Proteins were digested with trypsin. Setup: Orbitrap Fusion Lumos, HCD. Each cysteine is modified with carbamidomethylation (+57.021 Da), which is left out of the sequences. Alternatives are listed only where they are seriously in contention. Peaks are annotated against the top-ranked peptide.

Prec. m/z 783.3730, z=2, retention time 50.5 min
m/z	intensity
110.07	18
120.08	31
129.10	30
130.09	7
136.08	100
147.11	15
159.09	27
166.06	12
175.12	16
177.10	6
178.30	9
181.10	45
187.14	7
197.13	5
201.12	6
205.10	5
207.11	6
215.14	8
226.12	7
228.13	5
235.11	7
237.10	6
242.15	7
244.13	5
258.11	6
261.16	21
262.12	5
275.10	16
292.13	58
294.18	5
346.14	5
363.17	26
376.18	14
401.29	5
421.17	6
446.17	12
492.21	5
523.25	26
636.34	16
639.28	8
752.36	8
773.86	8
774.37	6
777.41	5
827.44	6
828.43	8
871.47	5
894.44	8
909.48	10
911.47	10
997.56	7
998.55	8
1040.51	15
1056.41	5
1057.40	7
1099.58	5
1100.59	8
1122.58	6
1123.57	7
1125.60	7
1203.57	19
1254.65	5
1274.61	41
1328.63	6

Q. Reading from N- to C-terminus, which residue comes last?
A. Lysine [K].

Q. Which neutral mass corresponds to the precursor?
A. Mass (neutral) 1564.731 Da, computed as (m/z − 1.00728) × 2.

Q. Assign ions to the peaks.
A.
147.11 y1 +K
261.16 y2 +N
376.18 y3 +D
523.25 y4 +F
636.34 y5 +L
911.47 y7 +QF
1040.51 y8 +E
1203.57 y9 +Y
1274.61 y10 +A
292.13 b2 +YQ
363.17 b3 +A
129.10 y1-H2O
130.09 y1-NH3
244.13 y2-NH3
894.44 y7-NH3
275.10 b2-NH3
346.14 b3-NH3
774.37 p-H2O++
207.11 int AY-CO
235.11 int AY
258.11 int EQ
421.17 int YEQ
120.08 immonium F
136.08 immonium Y

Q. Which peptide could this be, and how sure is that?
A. YQAYEQFLFDNK
Confidence in the match: confident
Other possibilities: n/a

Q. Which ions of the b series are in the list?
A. b2 and b3.